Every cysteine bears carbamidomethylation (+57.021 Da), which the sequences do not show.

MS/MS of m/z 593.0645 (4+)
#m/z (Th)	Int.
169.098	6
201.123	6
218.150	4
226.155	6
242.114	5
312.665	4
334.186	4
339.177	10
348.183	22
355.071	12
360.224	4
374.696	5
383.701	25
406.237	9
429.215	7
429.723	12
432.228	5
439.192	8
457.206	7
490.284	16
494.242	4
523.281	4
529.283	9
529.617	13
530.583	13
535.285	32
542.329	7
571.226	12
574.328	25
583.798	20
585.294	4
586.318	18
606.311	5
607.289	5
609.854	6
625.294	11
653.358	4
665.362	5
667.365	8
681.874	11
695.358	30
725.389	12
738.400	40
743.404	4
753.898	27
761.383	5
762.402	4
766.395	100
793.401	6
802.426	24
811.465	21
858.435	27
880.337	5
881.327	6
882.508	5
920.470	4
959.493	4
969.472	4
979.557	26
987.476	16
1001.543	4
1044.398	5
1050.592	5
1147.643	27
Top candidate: THRGATAAPGSGSAPAPAPKPEAAAK, probability 0.99
PTMs: none | Molecular formula: C101H165N33O33 | Mass error: +1.7 ppm | Intensity explained: 70% | Organism: Homo sapiens | Observed mass: 2368.229 Da
Ions assigned:
169.098	int(AP)
201.123	y2-NH3
218.150	y2
226.155	int(PK)
242.114	int(PGS)
312.665	b6 2+
339.177	b7-H2O 2+
348.183	b7 2+
360.224	y4
374.696	b8-H2O 2+
383.701	b8 2+
406.237	y8 2+
432.228	b9 2+
457.206	int(PGSGSA)
490.284	y10 2+
535.285	y18 3+
574.328	y12 2+
586.318	y6
606.311	b6-H2O
607.289	b6-NH3
653.358	y14 2+
667.365	a7
681.874	y15 2+
695.358	b7
725.389	y16 2+
738.400	a8
753.898	y17 2+
766.395	b8
802.426	y18 2+
811.465	y8
882.508	y9
920.470	b10
979.557	y10
1050.592	y11
1147.643	y12

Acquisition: Sample species: Homo sapiens. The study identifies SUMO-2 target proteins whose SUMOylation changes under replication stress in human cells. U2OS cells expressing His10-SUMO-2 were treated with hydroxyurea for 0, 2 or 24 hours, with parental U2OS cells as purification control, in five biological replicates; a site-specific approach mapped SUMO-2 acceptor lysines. Recorded for this sample: strain: U2OS; treatment: untreated; time: 0 h; extract: His10-SUMO-2 conjugate purification (denaturing). Enzymatic digestion was performed using trypsin. Fragmentation was carried out by HCD.